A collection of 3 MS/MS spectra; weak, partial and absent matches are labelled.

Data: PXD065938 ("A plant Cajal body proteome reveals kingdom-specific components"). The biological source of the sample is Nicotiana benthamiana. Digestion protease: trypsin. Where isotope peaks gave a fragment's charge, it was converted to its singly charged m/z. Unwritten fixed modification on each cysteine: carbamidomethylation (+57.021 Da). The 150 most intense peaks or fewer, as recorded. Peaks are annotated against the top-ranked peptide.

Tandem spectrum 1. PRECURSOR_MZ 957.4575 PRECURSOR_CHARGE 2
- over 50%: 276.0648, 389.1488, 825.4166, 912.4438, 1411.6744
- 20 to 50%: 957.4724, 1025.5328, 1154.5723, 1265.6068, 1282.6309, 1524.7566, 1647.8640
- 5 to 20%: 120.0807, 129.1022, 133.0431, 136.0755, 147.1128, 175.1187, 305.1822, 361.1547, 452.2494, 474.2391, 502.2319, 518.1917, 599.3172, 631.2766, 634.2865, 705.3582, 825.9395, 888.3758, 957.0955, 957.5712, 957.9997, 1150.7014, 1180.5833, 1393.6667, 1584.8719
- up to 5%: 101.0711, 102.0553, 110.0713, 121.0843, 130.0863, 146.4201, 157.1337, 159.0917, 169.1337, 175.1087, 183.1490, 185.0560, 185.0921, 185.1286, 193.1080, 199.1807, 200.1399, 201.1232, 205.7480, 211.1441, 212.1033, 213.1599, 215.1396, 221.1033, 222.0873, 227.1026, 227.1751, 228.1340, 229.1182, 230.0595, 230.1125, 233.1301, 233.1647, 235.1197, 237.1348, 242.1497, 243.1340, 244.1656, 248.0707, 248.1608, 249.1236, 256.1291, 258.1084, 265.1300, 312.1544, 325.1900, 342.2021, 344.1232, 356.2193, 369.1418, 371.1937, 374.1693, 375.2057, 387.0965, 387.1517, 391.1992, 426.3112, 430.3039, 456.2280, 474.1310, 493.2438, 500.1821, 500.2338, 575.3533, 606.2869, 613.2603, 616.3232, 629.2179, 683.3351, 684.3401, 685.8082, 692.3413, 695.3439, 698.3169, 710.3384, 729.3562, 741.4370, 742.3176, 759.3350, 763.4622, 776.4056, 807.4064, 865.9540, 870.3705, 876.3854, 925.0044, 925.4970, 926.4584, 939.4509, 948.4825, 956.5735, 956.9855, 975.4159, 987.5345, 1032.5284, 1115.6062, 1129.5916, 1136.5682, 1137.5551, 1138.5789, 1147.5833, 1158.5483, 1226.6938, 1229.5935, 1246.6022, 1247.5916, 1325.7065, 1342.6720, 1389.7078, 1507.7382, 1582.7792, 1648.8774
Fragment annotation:
  147.1128 y1 +K
  248.1608 y2 +T
  305.1822 y3 +G
  452.2494 y4 +F
  599.3172 y5 +F
  825.4166 y7 +PE
  912.4438 y8 +S
  1025.5328 y9 +L
  1154.5723 y10 +E
  1282.6309 y11 +Q
  1411.6744 y12 +E
  1524.7566 y13 +L
  276.0648 b2 +CD
  389.1488 b3 +L
  502.2319 b4 +L
  631.2766 b5 +E
  759.3350 b6 +Q
  888.3758 b7 +E
  129.1022 y1-H2O
  130.0863 y1-NH3
  807.4064 y7-H2O
  1136.5682 y10-H2O
  1137.5551 y10-NH3
  1265.6068 y11-NH3
  1393.6667 y12-H2O
  1507.7382 y13-NH3
  613.2603 b5-H2O
  870.3705 b7-H2O
  133.0431 a1
  248.0707 a2
  361.1547 a3
  474.2391 a4
  185.0921 internal SP
  199.1807 internal LL-CO
  201.1232 internal LS
  215.1396 internal LE-CO
  227.1026 internal PE
  227.1751 internal LL
  229.1182 internal DL
  230.1125 internal EQ-CO
  243.1340 internal LE
  258.1084 internal EQ
  342.2021 internal DLL
  356.2193 internal LLE
  369.1418 internal EQE-H2O
  371.1937 internal LEQ
  374.1693 internal PEF
  387.1517 internal EQE
  500.2338 internal LEQE
  101.0711 imm. Q
  102.0553 imm. E
  120.0807 imm. F
  121.0843 imm. F M+1
Rank 1: CDLLEQELSPEFFGTK via the M+1 peak, near certain
Chemical formula: C85H129N19O29S

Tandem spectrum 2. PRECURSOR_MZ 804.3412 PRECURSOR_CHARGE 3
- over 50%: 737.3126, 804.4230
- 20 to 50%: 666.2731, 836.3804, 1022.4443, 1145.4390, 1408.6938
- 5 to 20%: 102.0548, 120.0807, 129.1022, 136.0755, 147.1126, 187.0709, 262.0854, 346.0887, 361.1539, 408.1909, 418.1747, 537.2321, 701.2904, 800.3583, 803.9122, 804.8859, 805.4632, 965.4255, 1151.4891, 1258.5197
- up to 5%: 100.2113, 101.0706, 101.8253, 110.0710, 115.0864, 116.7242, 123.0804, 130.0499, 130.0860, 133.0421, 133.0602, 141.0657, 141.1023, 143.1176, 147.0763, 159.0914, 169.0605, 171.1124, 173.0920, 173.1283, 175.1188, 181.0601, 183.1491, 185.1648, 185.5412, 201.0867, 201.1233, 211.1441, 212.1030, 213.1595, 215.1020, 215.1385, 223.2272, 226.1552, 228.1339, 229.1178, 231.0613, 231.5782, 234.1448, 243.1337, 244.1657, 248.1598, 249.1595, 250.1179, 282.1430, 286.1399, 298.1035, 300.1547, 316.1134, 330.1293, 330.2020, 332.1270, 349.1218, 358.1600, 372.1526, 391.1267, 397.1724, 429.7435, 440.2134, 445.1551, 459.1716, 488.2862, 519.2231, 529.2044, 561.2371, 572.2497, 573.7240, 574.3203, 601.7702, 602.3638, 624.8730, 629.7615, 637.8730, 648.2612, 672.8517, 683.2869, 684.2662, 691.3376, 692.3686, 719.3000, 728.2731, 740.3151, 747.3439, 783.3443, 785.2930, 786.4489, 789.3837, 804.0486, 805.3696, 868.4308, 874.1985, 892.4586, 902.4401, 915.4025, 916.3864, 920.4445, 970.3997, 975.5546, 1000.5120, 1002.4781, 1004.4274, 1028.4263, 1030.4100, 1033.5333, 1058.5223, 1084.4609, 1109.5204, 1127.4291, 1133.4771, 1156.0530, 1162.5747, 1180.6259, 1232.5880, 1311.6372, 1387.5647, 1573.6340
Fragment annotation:
  147.1126 y1 +K
  248.1598 y2 +T
  408.1909 y3 +C
  537.2321 y4 +E
  666.2731 y5 +E
  737.3126 y6 +A
  836.3804 y7 +V
  965.4255 y8 +E
  1022.4443 y9 +G
  1151.4891 y10 +E
  262.0854 b2 +NM[+15.9949]
  361.1539 b3 +V
  418.1747 b4 +G
  572.2497 b6 +PG
  701.2904 b7 +E
  800.3583 b8 +V
  1030.4100 b10 +DD
  1145.4390 b11 +D
  1258.5197 b12 +L
  1387.5647 b13 +E
  1573.6340 b15 +GE
  129.1022 y1-H2O
  130.0860 y1-NH3
  519.2231 y4-H2O
  648.2612 y5-H2O
  719.3000 y6-H2O
  1004.4274 y9-H2O
  1133.4771 y10-H2O
  683.2869 b7-H2O
  684.2662 b7-NH3
  1127.4291 b11-H2O
  143.1176 internal VA-CO
  169.0605 internal GE-H2O
  171.1124 internal VA
  173.0920 internal AE-CO
  187.0709 internal GE
  201.0867 internal AE
  201.1233 internal EV-CO
  212.1030 internal GPG
  215.1020 internal VD
  215.1385 internal LE-CO
  229.1178 internal EV
  231.0613 internal DD
  243.1337 internal LE
  282.1430 internal LEG-H2O
  286.1399 internal GEV
  298.1035 internal EGE-H2O
  300.1547 internal LEG
  316.1134 internal EGE
  330.1293 internal VDD
  346.0887 internal DDD
  358.1600 internal DLE
  391.1267 internal ECT
  445.1551 internal VDDD
  459.1716 internal EVDD
  102.0548 imm. E
  133.0421 imm. C(cam)
Rank 1: NM[+15.9949]VGPGEVDDDLEGEVAEECTK via the M+2 peak, near certain
Chemical formula: C96H153N25O43S2

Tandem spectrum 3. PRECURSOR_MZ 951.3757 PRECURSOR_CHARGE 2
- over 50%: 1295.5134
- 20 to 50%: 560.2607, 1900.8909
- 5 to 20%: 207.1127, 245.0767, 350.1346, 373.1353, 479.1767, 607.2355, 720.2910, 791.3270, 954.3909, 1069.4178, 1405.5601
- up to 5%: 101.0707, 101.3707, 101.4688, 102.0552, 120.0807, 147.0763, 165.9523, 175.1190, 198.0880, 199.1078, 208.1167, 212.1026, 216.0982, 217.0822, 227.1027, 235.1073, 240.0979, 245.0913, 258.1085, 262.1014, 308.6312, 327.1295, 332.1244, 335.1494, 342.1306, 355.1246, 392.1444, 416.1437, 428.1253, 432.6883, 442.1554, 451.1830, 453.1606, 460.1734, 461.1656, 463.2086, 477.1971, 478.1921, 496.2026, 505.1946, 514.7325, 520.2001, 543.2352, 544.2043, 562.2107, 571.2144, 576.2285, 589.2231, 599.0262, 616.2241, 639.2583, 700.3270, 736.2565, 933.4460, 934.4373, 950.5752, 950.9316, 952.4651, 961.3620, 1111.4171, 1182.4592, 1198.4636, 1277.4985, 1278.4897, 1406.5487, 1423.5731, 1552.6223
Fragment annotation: no ion series assigned
Rank 1: not identified